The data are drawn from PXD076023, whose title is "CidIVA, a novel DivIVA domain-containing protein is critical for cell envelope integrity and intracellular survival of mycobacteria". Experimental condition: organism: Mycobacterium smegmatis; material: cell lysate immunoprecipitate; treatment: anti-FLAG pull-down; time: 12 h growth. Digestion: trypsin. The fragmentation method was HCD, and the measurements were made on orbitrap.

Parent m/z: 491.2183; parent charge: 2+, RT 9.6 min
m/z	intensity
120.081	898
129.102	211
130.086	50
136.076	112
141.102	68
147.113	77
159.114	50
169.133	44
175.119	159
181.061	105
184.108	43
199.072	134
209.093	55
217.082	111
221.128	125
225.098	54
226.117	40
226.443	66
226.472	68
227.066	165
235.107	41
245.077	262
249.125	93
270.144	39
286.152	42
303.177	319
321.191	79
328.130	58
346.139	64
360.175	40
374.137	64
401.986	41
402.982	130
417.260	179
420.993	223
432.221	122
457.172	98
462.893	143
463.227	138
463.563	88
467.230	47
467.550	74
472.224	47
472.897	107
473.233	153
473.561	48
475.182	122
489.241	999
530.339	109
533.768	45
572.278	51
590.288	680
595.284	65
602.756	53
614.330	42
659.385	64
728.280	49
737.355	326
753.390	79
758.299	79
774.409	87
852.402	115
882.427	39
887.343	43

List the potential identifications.
EDFTGEGAR (very high)

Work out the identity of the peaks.
120.081 (imm F), 175.119 (y1), 217.082 (a2), 221.128 (internal FT-CO), 227.066 (b2-H2O), 245.077 (b2), 249.125 (internal FT), 286.152 (y3-NH3), 303.177 (y3), 360.175 (y7-H2O++), 374.137 (b3-H2O), 432.221 (y4), 475.182 (b4-H2O), 489.241 (y5), 572.278 (y6-H2O), 590.288 (y6), 737.355 (y7)

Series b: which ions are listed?
b2.

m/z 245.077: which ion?
Peak m/z 245.077 -> b2: the first 2 residues (ED), charge 1+.

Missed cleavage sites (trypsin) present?
No, none.